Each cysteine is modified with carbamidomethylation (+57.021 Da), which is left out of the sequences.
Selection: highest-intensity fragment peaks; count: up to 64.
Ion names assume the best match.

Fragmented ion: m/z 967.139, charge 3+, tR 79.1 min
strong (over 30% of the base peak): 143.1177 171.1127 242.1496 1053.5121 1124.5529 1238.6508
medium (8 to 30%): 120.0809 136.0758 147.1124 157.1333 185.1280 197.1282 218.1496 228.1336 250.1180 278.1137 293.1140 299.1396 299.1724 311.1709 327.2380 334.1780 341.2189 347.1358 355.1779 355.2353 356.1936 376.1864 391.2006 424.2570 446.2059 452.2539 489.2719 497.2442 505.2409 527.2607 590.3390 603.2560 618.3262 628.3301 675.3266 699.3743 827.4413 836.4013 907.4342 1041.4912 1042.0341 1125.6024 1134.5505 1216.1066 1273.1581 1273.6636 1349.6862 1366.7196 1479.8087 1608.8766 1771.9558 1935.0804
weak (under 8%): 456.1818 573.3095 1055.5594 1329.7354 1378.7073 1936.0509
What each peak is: imm F = 120.0809, imm Y = 136.0758, a2+ = 143.1177, y1+ = 147.1124, internal-LA-CO = 157.1333, b2+ = 171.1127, internal-LA = 185.1280, y2+ = 218.1496, internal-LN = 228.1336, b3+ = 242.1496, internal-NY-CO = 250.1180, internal-NY = 278.1137, internal-YE = 293.1140, internal-ALN = 299.1724, a4+ = 327.2380, internal-SVF = 334.1780, b4+ = 355.2353, internal-IQN = 356.1936, internal-LNY = 391.2006, b5-NH3+ = 452.2539, internal-YYE = 456.1818, internal-YSVF = 497.2442, y9++ = 527.2607, y5+ = 628.3301, y12-NH3++ = 675.3266, y6+ = 699.3743, y17++ = 1041.4912, y9+ = 1053.5121, y10+ = 1124.5529, y19++ = 1134.5505
Possible sequences:
1. GLALNYSVFYYEIQNAPEQACHLAK (99%)
Modified residues: only the fixed ones; Monoisotopic mass: 2898.4011 Da; Intensity explained: 59%; Bonds covered: 11 of 24; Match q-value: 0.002; Precursor neutral mass: 2898.395 Da; Termini: one end was not made by the enzyme

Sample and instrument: Organism(s): Homo sapiens. The study asks how the E3 ligase adaptor ASB11 controls purinosome formation through ubiquitination of the purine synthesis enzyme PAICS. Cells overexpressing ASB11 (heavy SILAC) or an empty vector (light SILAC) were treated with MG132 and mixed, and ubiquitinated peptides were enriched to map ASB11 substrates. Sample conditions: material: kidney cells; treatment: proteasome inhibitor MG132; dose: 1 mM; time: 16 hours; medium: SILAC DMEM with 10% dialyzed fetal bovine serum; extract: K-ε-GG ubiquitin remnant peptide enrichment; method: SILAC (heavy Arg10/Lys6 vs light), Orbitrap Elite; silac mix: ASB11 overexpression (heavy) vs empty vector (light). Proteolytic enzyme: trypsin. Note that fragmentation was by HCD.